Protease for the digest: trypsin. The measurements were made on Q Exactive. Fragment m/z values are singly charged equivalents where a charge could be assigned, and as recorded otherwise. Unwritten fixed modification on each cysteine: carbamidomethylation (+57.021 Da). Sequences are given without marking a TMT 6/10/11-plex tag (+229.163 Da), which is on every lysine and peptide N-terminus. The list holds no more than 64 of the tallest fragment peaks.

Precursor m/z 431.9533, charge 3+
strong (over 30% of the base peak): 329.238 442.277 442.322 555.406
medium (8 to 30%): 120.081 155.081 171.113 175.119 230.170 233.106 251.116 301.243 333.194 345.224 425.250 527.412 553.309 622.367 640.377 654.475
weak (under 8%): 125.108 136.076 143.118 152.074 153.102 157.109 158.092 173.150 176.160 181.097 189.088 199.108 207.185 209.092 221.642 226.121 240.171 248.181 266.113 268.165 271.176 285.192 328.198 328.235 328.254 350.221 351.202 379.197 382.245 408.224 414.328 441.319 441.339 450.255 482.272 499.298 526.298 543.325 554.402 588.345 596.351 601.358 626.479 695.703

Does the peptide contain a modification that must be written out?
Modifications to report: none.

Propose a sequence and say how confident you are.
VLLVPTPGLR
Confidence in the match: 99%

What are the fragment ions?
b2	442.32
b3	555.41
y4	442.28
b1	329.24
y6	640.38
whole tag	230.17
int GL	171.11
y1	175.12
y4-NH3	425.25
y6-H2O	622.37
a1	301.24
b4	654.48
a3	527.41
int PG	155.08
y3	345.22
a2	414.33
int PT	199.11
int PT-H2O	181.10
y4(2+)	221.64
int PGL	268.17
y5	543.33
y1-NH3	158.09
y3-NH3	328.20
a4	626.48
y2-NH3	271.18
y5-NH3	526.30
int GL-CO	143.12
y1-H2O	157.11